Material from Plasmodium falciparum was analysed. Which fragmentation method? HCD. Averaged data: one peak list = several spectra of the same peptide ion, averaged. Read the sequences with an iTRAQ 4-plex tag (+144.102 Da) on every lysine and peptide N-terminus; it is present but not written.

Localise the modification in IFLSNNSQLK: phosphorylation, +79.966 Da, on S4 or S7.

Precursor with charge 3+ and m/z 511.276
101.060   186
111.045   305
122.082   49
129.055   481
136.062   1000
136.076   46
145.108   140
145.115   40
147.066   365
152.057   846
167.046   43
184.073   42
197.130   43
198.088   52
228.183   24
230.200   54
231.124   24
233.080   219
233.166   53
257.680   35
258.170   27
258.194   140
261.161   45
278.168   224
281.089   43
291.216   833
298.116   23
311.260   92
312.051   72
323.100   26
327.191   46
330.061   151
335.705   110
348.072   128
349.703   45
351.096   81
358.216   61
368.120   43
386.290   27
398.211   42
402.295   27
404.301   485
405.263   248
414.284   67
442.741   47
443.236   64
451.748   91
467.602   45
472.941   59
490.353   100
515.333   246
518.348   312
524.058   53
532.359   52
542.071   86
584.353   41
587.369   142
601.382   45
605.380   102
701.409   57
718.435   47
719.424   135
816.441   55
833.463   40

Fits S7, not S4: b4 at 605.380, b5 at 719.424 and b6 at 833.463. The peptide is IFLSNNS(ph)QLK, with the modification on S7.

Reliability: 99%
Fragment assignments:
291.216: y1
404.301: y2
518.348: b3
405.263: b2
515.333: y3-NH3
587.369: b4-H2O
145.108: cleaved tag
258.194: b1
719.424: b5
605.380: b4
490.353: a3
358.216: y5-H3PO4 2+
701.409: b5-H2O
816.441: b6-NH3
230.200: a1
532.359: y3
601.382: y4-H3PO4
833.463: b6
386.290: y2-H2O
258.170: y3-NH3 2+